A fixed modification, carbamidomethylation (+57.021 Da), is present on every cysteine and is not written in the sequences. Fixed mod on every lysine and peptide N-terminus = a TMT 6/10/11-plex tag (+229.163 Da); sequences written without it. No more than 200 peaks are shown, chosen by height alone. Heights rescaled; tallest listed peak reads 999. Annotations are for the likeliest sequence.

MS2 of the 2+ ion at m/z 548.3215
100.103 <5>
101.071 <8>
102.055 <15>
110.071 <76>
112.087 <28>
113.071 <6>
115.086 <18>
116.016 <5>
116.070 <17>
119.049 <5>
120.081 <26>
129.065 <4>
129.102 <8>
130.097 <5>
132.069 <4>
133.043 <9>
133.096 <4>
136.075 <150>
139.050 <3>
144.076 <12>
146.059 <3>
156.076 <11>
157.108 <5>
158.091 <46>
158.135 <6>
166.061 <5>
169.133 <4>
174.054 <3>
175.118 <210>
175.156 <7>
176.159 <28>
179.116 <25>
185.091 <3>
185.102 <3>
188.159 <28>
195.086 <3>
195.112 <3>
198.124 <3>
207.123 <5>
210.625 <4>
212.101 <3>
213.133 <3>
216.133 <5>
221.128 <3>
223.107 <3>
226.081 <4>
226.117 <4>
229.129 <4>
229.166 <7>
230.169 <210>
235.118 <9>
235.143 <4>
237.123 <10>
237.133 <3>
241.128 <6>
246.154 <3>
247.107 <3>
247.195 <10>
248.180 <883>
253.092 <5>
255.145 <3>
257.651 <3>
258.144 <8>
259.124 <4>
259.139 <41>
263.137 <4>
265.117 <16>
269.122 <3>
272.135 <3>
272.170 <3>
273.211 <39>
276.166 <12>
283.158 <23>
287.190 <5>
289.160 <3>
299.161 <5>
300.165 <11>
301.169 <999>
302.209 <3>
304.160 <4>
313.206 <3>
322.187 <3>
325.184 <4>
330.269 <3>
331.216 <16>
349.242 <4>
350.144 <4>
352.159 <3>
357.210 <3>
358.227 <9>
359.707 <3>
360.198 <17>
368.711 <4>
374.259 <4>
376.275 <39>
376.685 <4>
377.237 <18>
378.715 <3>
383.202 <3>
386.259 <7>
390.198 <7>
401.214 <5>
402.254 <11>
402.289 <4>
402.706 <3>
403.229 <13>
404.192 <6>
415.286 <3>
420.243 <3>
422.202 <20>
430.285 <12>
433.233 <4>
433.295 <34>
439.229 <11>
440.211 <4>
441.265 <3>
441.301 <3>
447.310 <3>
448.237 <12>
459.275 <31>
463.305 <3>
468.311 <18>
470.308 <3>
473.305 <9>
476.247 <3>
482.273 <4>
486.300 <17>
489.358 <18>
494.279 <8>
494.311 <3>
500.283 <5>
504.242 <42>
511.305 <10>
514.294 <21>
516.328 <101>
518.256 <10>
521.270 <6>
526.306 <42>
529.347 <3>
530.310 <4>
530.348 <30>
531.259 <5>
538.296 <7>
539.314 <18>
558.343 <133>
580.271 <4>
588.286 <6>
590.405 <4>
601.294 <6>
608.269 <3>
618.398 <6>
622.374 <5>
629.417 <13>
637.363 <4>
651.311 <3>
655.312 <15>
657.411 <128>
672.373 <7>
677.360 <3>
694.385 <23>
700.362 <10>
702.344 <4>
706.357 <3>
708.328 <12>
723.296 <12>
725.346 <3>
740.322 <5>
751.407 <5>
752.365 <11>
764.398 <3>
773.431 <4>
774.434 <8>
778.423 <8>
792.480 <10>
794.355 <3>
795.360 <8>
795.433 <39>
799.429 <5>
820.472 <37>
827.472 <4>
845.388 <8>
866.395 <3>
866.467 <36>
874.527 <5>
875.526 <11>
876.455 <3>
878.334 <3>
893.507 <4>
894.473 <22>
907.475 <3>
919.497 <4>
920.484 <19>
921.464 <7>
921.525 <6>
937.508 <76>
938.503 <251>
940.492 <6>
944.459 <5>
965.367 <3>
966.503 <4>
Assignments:
- 175.118: y1
- 276.166: y2
- 439.229: y3
- 538.296: y4
- 637.363: y5
- 694.385: y6
- 795.433: y7
- 402.254: b2
- 459.275: b3
- 558.343: b4
- 657.411: b5
- 820.472: b6
- 921.525: b7
- 157.108: y1-H2O
- 158.091: y1-NH3
- 259.139: y2-NH3
- 422.202: y3-NH3
- 521.270: y4-NH3
- 677.360: y6-NH3
- 441.265: b3-H2O
- 273.211: a1
- 374.259: a2
- 530.348: a4
- 629.417: a5
- 792.480: a6
- 539.314: parent-H2O++
- 258.144: int(TGV)
- 357.210: int(TGVV)
- 112.087: immonium R-NH3
- 136.075: immonium Y
- 230.169: tag ion
Candidate sequences: {"ATGVVYTR": "very strong"}
Modified residues: only the fixed ones
Molecular formula: C46[13C]4H83N12[15N]O14
Monoisotopic mass: 1094.6287 Da
Share of listed intensity explained: 26%
Order taken from the database: none

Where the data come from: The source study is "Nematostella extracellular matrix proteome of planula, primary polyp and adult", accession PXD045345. The sample is from Nematostella vectensis. Experimental condition: material: decellularized mesoglea (extracellular matrix). Proteolytic enzyme: trypsin. Data were collected on Q Exactive.